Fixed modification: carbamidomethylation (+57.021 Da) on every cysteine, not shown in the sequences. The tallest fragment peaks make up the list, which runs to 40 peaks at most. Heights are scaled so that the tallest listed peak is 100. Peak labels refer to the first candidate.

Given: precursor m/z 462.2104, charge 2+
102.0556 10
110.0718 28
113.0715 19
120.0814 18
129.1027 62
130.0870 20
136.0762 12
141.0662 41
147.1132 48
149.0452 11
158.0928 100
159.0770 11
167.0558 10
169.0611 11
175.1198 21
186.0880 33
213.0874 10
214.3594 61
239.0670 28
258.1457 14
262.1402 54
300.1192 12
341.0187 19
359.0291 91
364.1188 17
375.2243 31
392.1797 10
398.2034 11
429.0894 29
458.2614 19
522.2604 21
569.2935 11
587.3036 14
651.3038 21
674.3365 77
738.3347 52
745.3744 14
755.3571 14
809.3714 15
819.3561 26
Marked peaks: 102.06 = Imm-E, 129.10 = y_1-H2O+, 130.09 = y_1-NH3+, 147.11 = y_1+, 158.09 = a_2+, 169.06 = b_2-NH3+, 186.09 = b_2+, 262.14 = y_2+, 364.12 = internal SEM[+15.9949], 375.22 = y_3+, 458.26 = y_4-CH4SO+, 522.26 = y_4+, 587.30 = y_5-CH4SO+, 651.30 = y_5+, 674.34 = y_6-CH4SO+, 738.33 = y_6+, 745.37 = y_7-CH4SO+, 809.37 = y_7+
Sequences that fit:
#1 NASEM[+15.9949]IDK (prob. 99%)
Modified residues: oxidation on M5; Molecular formula: C36H62N10O16S; Mass error: -0.4 ppm; Share of listed intensity explained: 55%; Neutral mass: 922.406 Da; Residues whose order the peaks leave open: none

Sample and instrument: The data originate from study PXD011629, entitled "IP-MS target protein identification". Recorded for this sample: material: SDS-PAGE gel band of immunoprecipitate; treatment: immunoprecipitation with monoclonal antibody; extract: antibody pull-down, in-gel digest. Digestion protease: trypsin. The technique used to fragment the peptides was HCD.